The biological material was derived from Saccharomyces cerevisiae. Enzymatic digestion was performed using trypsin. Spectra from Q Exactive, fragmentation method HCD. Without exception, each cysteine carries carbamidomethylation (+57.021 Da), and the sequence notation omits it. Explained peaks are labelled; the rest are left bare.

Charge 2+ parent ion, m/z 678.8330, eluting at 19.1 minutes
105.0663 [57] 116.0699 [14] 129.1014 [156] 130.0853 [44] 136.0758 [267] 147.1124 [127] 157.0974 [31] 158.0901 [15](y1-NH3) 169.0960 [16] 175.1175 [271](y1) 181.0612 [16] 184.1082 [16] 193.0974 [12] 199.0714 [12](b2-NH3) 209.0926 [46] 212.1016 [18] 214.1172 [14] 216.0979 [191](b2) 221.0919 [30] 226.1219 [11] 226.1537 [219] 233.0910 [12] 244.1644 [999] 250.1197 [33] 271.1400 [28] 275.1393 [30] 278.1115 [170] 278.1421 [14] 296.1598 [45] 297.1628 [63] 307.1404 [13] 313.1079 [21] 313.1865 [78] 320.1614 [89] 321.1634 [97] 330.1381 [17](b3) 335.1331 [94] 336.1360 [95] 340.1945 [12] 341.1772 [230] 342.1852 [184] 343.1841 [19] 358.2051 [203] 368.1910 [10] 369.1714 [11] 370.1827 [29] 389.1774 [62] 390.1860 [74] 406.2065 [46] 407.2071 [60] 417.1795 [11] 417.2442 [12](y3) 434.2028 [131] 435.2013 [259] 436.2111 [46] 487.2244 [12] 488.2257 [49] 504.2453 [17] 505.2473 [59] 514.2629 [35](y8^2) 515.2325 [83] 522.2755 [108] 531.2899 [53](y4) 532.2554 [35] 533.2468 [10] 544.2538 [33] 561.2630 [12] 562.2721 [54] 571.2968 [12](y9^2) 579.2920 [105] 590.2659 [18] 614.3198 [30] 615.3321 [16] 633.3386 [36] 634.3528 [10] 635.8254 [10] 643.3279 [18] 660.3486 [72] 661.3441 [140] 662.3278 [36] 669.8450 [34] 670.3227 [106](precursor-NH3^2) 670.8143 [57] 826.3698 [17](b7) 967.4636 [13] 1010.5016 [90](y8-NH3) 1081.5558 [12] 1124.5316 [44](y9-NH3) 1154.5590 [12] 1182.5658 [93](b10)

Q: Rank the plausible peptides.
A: SQNPNRENLER (prob. 0.95)

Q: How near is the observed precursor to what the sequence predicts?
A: The error is -2.0 ppm relative to the theoretical m/z of 678.8344.

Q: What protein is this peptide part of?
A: Cystathionine gamma-lyase (CYS3, P31373), residues 53 to 63.